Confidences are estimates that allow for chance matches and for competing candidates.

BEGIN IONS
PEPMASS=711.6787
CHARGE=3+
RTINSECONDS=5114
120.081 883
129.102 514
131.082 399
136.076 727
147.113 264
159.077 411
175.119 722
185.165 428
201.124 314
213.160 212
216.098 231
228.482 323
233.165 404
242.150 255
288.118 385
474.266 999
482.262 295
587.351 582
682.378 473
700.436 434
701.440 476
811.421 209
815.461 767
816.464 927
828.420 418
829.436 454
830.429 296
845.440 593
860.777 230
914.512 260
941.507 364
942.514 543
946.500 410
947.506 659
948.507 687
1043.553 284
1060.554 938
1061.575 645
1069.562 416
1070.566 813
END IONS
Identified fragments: 120.081 is imm. F | 136.076 is imm. Y | 845.440 is y7+ | 129.102 is y1-H2O+ | 682.378 is y6+ | 828.420 is y7-NH3+ | 159.077 is b2+ | 131.082 is a2+ | 288.118 is b3+ | 482.262 is y4+ | 147.113 is y1+
Proposed peptide: SAELSEDDLLSQYSLSFTK (0.90)
Mods: none
Formula: C93H145N21O36
Bond coverage: 6 of 18
Source protein: Exonuclease 1 (EXO1, Q9UQ84)
Residues: 422-440
Organism: Homo sapiens
Measured neutral mass: 2132.014 Da
Residues the ladder does not order: S1-A2, L4-Q12, S14-L15, S16-T18

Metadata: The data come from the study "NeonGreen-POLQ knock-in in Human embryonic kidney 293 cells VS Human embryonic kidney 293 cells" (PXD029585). The sample material stems from Homo sapiens. Sample conditions: strain: HEK-293T; material: nuclear extract; extract: mNeonGreen-Trap immunoprecipitation. The digestion used trypsin. Fragmentation: HCD; instrument: Orbitrap Exploris 480.